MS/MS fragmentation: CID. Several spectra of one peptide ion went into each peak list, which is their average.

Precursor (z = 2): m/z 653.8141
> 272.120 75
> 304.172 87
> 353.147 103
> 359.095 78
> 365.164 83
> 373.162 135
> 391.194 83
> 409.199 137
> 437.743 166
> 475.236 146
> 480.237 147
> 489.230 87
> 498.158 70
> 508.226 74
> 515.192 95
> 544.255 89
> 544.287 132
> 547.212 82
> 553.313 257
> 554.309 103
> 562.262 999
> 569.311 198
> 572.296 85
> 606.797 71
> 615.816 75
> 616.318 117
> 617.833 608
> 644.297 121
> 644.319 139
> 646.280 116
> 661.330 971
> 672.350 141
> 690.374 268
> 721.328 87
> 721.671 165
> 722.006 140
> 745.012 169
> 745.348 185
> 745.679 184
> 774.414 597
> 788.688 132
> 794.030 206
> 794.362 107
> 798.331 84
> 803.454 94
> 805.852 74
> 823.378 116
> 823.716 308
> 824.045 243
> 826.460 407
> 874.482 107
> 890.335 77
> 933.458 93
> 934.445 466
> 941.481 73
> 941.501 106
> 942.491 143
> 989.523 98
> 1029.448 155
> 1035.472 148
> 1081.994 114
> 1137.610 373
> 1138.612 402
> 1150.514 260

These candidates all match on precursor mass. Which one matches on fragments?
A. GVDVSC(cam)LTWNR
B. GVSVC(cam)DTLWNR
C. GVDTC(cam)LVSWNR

It is C, GVDTC(cam)LVSWNR. The matched b and y ions number 4 for A, 2 for B and 11 for C.

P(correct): 99%
Explained peaks: 562.262 [y4]; 661.330 [y5]; 774.414 [y6]; 934.445 [y7]; 1150.514 [y9]; 745.348 [b7]; 1035.472 [y8]; 475.236 [y3]; 644.319 [y5-NH3]; 373.162 [b4]; 646.280 [b6]; 515.192 [b5-H2O]; 544.255 [y4-H2O]; 272.120 [b3]